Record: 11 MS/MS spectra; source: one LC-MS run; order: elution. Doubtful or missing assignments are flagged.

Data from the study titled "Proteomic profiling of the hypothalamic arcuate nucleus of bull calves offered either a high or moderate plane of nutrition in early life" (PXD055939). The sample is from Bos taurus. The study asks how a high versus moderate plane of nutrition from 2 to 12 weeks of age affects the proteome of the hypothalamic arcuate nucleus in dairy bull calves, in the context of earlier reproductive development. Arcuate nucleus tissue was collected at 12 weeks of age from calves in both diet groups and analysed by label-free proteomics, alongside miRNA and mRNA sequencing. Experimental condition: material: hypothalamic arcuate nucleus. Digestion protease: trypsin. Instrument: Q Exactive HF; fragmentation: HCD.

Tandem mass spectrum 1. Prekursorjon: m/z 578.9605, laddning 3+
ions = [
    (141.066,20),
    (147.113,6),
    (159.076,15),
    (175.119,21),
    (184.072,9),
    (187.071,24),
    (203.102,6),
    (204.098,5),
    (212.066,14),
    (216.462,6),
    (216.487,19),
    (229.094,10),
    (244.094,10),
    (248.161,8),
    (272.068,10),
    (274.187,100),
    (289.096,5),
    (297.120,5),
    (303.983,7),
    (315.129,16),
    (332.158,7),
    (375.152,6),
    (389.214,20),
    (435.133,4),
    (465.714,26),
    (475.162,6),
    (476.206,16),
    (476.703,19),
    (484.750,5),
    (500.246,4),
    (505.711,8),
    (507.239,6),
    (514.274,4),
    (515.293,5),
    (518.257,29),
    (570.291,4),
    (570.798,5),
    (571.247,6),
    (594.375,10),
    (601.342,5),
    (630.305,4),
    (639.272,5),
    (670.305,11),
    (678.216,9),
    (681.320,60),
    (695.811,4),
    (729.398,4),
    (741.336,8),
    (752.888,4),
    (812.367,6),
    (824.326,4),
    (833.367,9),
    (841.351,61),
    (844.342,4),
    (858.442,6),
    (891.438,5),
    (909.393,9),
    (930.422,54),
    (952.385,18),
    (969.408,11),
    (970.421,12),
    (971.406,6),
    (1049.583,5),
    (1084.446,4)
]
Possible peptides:
#1 TEGPAETPGEATPPPRK, 45%
Peak labels:
969.408 b10
594.375 y5
147.113 y1
203.102 a2
1049.583 y10
752.888 y15 2+

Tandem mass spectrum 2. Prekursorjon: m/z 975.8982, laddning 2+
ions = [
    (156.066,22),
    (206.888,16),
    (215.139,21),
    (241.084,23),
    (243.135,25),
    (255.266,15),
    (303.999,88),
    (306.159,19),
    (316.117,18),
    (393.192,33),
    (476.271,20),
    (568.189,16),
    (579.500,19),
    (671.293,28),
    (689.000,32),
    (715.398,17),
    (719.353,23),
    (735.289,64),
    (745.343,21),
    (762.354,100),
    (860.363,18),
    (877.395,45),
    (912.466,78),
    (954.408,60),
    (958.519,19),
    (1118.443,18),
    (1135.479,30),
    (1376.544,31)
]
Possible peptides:
#1 LEGEEEEEEDPDR[+0.9840]SMR, 35%
Peak labels:
762.354 y6
877.395 y7
393.192 y3
1376.544 y11-NH3
1135.479 y9
243.135 b2
745.343 y6-NH3
215.139 a2
306.159 y2
1118.443 y9-NH3
860.363 y7-NH3
316.117 internal EGE

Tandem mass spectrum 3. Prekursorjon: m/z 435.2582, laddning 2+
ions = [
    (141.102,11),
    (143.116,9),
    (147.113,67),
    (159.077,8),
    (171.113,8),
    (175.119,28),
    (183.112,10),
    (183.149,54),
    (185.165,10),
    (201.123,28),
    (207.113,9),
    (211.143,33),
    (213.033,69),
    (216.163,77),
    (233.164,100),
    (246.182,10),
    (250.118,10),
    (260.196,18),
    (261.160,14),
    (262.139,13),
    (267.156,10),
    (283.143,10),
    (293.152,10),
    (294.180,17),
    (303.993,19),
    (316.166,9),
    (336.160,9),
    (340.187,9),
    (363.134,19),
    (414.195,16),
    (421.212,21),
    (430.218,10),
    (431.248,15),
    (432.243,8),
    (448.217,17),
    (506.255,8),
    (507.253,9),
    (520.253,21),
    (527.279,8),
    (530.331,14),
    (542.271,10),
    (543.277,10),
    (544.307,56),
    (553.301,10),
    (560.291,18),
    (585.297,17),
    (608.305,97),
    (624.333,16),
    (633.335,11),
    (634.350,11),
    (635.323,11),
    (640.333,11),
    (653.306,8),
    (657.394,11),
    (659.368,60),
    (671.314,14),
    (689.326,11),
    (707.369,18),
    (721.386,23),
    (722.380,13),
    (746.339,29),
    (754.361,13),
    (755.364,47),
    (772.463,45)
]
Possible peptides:
#1 PLEVNAVK, 98%
Formula: C39H68N10O12
Theoretical neutral mass: 868.5018 Da
Stretches of unproven order: V4-N5
Peak labels:
147.113 y1
659.368 y6
183.149 a2
772.463 y7
211.143 b2
624.333 b6
530.331 y5
246.182 y2
553.301 b5
340.187 b3

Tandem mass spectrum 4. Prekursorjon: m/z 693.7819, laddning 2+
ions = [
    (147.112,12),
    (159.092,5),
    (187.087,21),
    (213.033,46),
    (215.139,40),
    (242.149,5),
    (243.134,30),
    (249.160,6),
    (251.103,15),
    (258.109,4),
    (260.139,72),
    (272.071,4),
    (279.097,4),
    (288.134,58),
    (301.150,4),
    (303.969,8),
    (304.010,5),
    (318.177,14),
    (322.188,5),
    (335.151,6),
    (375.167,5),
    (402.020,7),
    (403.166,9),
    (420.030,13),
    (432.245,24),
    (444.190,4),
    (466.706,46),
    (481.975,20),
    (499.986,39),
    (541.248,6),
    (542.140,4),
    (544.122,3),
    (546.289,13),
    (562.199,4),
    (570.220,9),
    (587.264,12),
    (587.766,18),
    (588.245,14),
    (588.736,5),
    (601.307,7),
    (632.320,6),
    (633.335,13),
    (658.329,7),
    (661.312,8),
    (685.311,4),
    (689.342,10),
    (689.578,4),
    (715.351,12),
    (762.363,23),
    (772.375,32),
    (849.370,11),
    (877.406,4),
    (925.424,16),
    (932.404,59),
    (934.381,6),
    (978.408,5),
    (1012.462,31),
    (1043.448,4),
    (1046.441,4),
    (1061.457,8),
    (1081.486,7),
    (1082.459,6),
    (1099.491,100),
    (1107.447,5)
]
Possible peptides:
#1 DYEEC[+57.0215]GPSIC[+57.0215]R as its M+1 isotope, 60%
Peak labels:
251.103 a2
849.370 y7
689.342 y6
335.151 y2
632.320 y5
1107.447 y9
978.408 y8
279.097 b2

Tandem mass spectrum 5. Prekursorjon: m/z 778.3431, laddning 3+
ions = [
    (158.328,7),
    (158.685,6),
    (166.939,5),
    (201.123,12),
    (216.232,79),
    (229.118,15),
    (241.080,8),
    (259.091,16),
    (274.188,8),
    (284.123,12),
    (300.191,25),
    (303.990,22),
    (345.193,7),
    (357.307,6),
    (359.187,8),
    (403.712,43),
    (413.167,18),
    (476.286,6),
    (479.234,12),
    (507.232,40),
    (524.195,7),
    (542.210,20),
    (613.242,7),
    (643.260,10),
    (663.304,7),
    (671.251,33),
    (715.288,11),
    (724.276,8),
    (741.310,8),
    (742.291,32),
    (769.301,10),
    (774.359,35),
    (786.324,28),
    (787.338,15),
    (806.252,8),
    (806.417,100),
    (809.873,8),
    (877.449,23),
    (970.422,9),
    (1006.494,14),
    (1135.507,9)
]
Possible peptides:
#1 VEEDNQAPGEEEEAPSNAHPLA, 90%
Formula: C96H145N27O41
Theoretical neutral mass: 2332.0091 Da
Stretches of unproven order: V1-E2, E3-Q6, P8-E12, P15-H19, P20-A22
Peak labels:
806.417 y8
403.712 y8 2+
507.232 internal PSNAH
774.359 y15 2+
671.251 internal PGEEEE
786.324 b7
300.191 y3
877.449 y9
542.210 internal PGEEE
413.167 internal PGEE
259.091 internal EE
229.118 b2
1006.494 y10
284.123 internal PGE
201.123 a2
715.288 b6
769.301 b7-NH3
241.080 internal EE-H2O
809.873 y16 2+

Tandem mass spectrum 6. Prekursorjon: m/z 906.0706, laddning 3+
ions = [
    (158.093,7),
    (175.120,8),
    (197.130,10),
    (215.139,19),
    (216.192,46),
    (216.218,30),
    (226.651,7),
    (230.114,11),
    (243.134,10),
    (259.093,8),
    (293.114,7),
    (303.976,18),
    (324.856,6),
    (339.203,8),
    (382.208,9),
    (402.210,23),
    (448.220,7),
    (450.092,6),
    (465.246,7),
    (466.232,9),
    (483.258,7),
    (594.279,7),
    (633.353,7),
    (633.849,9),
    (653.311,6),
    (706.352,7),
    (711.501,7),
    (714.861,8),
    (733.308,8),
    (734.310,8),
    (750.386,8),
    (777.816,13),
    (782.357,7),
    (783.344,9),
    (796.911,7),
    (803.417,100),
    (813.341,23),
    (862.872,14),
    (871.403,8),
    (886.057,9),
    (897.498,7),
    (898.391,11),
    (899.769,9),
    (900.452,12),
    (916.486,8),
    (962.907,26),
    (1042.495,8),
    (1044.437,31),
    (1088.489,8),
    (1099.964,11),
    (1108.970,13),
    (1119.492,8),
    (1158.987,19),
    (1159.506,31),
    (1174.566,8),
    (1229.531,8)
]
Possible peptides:
#1 EIRTQ[+0.9840]YEAVASSNM[+15.9949]HEAEEWYR, 80%
#2 EIRTQYEAVASSNM[+15.9949]HEAEEWYR as its M+1 isotope, 10%
Peak labels (top candidate):
1044.437 y17 2+
1159.506 y19 2+
962.907 y16 2+
813.341 y13 2+
215.139 a2
862.872 y14 2+
1108.970 y18 2+
777.816 y12 2+
898.391 y15 2+
1099.964 y18-H2O 2+
243.134 b2
382.208 b3-NH3
175.120 y1
734.310 y11 2+
1119.492 y8
158.093 y1-NH3
483.258 b4-NH3
782.357 y5
653.311 y4

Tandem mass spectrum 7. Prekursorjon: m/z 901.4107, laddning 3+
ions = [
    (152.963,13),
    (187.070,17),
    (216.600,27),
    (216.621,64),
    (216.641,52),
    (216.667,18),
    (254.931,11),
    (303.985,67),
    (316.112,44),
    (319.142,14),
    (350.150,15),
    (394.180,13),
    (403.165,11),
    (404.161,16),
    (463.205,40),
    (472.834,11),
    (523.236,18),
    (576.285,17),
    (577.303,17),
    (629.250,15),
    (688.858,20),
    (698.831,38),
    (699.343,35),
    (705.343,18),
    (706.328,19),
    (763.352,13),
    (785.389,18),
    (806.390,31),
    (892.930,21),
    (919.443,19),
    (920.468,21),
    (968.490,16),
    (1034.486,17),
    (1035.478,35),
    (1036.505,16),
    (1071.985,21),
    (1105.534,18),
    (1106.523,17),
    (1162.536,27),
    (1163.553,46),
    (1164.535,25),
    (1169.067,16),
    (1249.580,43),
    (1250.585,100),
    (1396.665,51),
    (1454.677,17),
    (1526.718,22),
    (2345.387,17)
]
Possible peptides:
#1 ADEMLSEDVSVEPEGDQSLESLHGK as its M+1 isotope, 60%
Peak labels:
1396.665 y13
316.112 b3
698.831 y13 2+
187.070 b2
629.250 b6-H2O
763.352 y14 2+

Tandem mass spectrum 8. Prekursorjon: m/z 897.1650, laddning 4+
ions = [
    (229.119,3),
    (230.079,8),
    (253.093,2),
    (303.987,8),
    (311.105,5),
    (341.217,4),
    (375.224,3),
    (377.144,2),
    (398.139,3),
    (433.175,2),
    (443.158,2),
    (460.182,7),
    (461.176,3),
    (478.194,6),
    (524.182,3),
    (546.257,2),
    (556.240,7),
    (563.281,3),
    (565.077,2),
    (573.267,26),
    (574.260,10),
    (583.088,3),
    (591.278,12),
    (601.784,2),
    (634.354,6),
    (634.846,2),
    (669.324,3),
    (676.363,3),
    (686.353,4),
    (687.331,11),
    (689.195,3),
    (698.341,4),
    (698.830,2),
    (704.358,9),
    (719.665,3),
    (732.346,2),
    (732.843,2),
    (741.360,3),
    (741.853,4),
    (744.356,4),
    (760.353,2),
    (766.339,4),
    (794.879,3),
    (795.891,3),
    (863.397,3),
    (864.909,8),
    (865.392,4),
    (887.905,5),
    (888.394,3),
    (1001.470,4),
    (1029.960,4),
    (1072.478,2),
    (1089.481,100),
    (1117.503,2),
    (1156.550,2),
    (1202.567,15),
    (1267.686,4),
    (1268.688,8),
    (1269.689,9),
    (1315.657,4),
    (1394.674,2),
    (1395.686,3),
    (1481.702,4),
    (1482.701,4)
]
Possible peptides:
#1 VPHDPVALEEHFRDDDEGPVSNQGYM[+15.9949]PYLNK as its M+1 isotope, 50%
Peak labels:
634.354 y5
1001.470 y8
1029.960 b18 2+
546.257 b5

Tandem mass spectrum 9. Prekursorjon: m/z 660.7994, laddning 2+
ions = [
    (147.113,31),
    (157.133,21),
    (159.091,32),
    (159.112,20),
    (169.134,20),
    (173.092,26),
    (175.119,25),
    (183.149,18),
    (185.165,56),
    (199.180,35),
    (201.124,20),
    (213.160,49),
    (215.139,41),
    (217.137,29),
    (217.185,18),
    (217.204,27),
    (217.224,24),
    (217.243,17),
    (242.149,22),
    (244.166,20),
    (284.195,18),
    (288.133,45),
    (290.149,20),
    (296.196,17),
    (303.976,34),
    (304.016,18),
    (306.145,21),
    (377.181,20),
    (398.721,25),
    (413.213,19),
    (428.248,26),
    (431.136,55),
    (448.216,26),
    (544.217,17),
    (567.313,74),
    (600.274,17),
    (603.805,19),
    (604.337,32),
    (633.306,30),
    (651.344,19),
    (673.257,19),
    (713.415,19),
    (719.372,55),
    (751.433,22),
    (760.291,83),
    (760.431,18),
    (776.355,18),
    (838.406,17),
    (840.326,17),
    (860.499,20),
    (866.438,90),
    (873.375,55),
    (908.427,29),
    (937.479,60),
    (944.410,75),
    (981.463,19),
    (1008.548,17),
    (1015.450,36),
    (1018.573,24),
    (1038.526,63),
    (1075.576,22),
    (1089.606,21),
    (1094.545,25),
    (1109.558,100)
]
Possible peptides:
#1 GTFAALSELHC[+57.0215]D, 99%
Formula: C56H85N15O20S
Theoretical neutral mass: 1319.5816 Da
Stretches of unproven order: G1-F3, H10-D12
Peak labels:
760.291 y6
944.410 y8
431.136 y3
873.375 y7
288.133 b3-H2O
1015.450 y9
448.216 b5
306.145 b3
377.181 b4
290.149 internal FAA
673.257 y5
544.217 y4

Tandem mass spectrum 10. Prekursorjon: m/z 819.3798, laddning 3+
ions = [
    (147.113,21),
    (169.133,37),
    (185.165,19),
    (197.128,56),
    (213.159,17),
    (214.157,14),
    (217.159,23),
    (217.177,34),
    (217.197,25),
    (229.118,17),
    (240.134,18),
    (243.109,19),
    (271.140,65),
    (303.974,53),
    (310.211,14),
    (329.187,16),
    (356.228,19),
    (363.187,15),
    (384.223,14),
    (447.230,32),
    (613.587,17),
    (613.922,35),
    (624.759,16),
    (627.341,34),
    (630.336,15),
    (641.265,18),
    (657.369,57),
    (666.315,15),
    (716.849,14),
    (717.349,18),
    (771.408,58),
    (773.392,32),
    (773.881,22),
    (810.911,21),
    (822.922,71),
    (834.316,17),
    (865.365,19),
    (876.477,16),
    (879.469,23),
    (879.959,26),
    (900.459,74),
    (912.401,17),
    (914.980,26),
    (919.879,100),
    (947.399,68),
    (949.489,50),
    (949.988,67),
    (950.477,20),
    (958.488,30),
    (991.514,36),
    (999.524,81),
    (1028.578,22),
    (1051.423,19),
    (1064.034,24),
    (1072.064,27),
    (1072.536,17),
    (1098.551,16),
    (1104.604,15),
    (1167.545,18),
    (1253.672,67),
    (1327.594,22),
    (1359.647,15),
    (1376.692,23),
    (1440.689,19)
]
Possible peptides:
#1 VLM[+15.9949]EDDDLYSC[+57.0215]VVENPISQGR as its M+1 isotope, 90%
Formula: C102H163N27O39S2
Theoretical neutral mass: 2454.1043 Da
Stretches of unproven order: V1-L2, M3-D7, Y9-V12, P16-I17, S18-R21
Peak labels:
999.524 y9
900.459 y8
947.399 b8
771.408 y7
657.369 y6
447.230 y4
185.165 a2
213.159 b2
834.316 b7
329.187 y6 2+

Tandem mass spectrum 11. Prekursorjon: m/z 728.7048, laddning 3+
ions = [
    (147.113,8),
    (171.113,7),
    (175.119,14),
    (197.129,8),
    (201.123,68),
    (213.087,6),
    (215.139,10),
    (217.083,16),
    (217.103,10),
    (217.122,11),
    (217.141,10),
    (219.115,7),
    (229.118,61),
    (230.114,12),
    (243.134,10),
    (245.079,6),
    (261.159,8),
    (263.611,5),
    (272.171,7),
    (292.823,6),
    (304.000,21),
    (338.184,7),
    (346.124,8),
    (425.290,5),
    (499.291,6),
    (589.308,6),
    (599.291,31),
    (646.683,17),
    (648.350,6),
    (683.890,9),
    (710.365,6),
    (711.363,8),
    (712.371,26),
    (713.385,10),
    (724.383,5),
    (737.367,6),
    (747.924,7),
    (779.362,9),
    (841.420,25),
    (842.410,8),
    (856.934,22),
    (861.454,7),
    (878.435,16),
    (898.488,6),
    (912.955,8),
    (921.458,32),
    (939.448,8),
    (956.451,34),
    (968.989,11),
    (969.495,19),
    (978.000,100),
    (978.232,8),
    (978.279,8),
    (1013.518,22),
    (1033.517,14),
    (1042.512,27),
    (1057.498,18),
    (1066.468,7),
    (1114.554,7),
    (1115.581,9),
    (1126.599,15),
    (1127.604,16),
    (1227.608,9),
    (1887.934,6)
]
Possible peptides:
#1 VELESRLEGLTDEINFYR as its M+1 isotope, 99%
Formula: C96H151N25O33
Theoretical neutral mass: 2182.0906 Da
Stretches of unproven order: S5-E8
Peak labels:
978.000 y16 2+
201.123 a2
229.118 b2
956.451 y7
921.458 y15 2+
599.291 y4
1042.512 y17 2+
712.371 y5
841.420 y6
1013.518 b9
856.934 y14 2+
969.495 y16-NH3 2+
1057.498 y8
1127.604 b10 isotope
217.083 internal ES
1126.599 b10
175.119 y1
1033.517 y17-H2O 2+
968.989 y16-H2O 2+
243.134 y3 2+
215.139 internal LT
1227.608 y10
912.955 y15-NH3 2+
197.129 internal LT-H2O
346.124 internal TDE
171.113 internal GL
338.184 y2
245.079 internal DE